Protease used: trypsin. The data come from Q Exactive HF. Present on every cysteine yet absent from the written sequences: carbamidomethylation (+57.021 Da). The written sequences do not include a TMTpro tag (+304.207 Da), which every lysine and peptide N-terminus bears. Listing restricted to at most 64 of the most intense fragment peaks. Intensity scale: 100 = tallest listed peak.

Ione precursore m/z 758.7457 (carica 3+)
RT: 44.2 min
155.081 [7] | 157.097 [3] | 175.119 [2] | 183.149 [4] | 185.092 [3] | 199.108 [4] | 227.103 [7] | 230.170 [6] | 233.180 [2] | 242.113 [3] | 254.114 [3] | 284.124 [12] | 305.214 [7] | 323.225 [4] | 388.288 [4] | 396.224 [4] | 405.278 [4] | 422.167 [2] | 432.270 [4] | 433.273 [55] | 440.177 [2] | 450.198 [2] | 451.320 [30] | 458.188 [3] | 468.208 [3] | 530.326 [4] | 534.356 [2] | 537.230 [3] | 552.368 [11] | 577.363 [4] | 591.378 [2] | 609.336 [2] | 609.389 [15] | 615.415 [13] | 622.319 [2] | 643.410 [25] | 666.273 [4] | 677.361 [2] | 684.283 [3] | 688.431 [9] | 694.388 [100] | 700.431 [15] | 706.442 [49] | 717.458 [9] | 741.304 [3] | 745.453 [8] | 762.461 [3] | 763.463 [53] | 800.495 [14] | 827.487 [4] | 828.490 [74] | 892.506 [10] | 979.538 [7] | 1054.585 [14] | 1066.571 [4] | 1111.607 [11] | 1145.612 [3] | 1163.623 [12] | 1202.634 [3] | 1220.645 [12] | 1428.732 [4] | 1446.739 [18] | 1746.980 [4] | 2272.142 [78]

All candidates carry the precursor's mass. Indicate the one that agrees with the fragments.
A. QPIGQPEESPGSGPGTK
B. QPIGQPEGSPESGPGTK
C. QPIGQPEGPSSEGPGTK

Choose C, QPIGQPEGPSSEGPGTK. Per candidate, the matched b and y ions number 13 for A, 16 for B and 18 for C.

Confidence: 99%
Peaks accounted for:
internal-GP 155.081
internal-PS-CO 157.097
internal-PS 185.092
internal-PE-CO 199.108
internal-PE 227.103
internal-GPS 242.113
internal-PEG 284.124
tag ion 305.214
internal-PIGQ 396.224
a1 405.278
b1 433.273
y1 451.320
internal-PSSEG 458.188
internal-PEGPS 468.208
b2 530.326
y2-H2O 534.356
y2 552.368
y3-H2O 591.378
y3 609.389
a3 615.415
internal-PIGQPE 622.319
b3 643.410
y4-H2O 688.431
b4 700.431
y4 706.442
y5-H2O 745.453
y5 763.463
a5 800.495
b5 828.490
y6 892.506
y7 979.538
b7 1054.585
y8 1066.571
b8 1111.607
y9-H2O 1145.612
y9 1163.623
y10-H2O 1202.634
y10 1220.645
y12-H2O 1428.732
y12 1446.739